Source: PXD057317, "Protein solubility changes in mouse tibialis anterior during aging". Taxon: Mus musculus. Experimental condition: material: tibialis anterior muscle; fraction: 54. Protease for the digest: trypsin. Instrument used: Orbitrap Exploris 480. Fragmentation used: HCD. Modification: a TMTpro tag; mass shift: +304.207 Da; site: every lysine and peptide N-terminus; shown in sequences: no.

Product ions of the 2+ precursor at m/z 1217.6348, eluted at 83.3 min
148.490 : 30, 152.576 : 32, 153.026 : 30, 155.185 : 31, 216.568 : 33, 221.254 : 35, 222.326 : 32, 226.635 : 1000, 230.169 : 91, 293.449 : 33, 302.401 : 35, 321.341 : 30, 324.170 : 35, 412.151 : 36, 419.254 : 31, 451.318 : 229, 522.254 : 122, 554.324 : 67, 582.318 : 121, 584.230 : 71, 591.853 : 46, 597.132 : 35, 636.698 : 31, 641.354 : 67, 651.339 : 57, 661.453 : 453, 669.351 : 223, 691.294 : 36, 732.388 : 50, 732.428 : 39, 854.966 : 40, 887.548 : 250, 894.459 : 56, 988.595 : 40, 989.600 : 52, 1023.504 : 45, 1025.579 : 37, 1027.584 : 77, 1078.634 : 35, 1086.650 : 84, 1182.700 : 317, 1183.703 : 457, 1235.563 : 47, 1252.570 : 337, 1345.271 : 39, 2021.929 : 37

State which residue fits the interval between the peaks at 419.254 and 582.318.
Observed difference: 163.064. Matching residue: tyrosine (Y). Residue mass: 163.063.

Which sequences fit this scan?
GGYSPQEGGDPPTPEPLK
Probability: 0.99

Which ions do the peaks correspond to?
451.318 y1+; 661.453 y3+; 887.548 y5+; 988.595 y6+; 1182.700 y8+; 419.254 b2+; 582.318 b3+; 669.351 b4+; 894.459 b6+; 1023.504 b7+; 1252.570 b10+; 651.339 b4-H2O+; 554.324 a3+; 641.354 a4+; 522.254 PPTPE internal; 584.230 PQEGGD internal; 1183.703 y8+ iso1

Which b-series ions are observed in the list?
b2, b3, b4, b6, b7 and b10.